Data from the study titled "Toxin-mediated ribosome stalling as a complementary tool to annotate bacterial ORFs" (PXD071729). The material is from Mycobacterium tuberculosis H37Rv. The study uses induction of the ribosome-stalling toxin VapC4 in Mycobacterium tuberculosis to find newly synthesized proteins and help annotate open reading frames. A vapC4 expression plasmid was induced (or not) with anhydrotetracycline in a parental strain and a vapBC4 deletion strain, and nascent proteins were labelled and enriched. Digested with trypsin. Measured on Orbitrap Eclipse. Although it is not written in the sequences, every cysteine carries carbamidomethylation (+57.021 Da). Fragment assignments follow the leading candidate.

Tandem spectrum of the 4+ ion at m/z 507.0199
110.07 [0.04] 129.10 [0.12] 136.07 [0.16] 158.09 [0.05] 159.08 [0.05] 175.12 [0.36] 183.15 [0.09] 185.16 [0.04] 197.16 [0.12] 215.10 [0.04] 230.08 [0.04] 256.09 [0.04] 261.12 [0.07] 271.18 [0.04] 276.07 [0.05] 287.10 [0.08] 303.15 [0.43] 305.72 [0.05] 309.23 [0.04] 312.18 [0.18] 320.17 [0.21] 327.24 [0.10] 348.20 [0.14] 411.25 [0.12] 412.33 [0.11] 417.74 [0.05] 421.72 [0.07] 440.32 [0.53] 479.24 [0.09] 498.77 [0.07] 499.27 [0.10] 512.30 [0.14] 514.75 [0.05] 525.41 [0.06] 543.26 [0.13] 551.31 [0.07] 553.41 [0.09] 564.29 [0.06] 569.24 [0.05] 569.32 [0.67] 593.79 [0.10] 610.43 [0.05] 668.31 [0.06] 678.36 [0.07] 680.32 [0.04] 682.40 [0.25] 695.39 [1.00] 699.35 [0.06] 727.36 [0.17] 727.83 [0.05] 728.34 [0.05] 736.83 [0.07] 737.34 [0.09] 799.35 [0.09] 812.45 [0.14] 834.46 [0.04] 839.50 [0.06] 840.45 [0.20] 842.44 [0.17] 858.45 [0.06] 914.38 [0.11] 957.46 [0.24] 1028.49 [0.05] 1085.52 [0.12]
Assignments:
- 175.12: y1
- 312.18: y2
- 411.25: y3
- 512.30: y4
- 569.32: y5
- 682.40: y6
- 842.44: y7
- 421.72: y7(2+)
- 957.46: y8
- 479.24: y8(2+)
- 1028.49: y9
- 514.75: y9(2+)
- 1085.52: y10
- 543.26: y10(2+)
- 593.79: y11(2+)
- 736.83: y15(2+)
- 327.24: b3
- 440.32: b4
- 553.41: b5
- 610.43: b6
- 305.72: b6(2+)
- 839.50: b9
- 158.09: y1-NH3
- 551.31: y5-H2O
- 727.83: y15-H2O(2+)
- 309.23: b3-H2O
- 412.33: a4
- 525.41: a5
- 159.08: int TG
- 230.08: int GGD
- 276.07: int DC
- 287.10: int GGGD
- 110.07: H immonium
- 728.34: y15-H2O(2+) iso1
- 737.34: y15(2+) iso1
Likeliest peptide: KVVIIGGGDTGADCLGTVHR
Confidence: almost certain, 99%
Could also be: none close
Modifications: only the fixed ones | Molecular formula: C85H145N27O28S | Matched intensity: 54% | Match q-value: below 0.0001 | Protein's organism: Mycobacterium tuberculosis | Order not fixed by the main ion series: K1-V3, G7-D9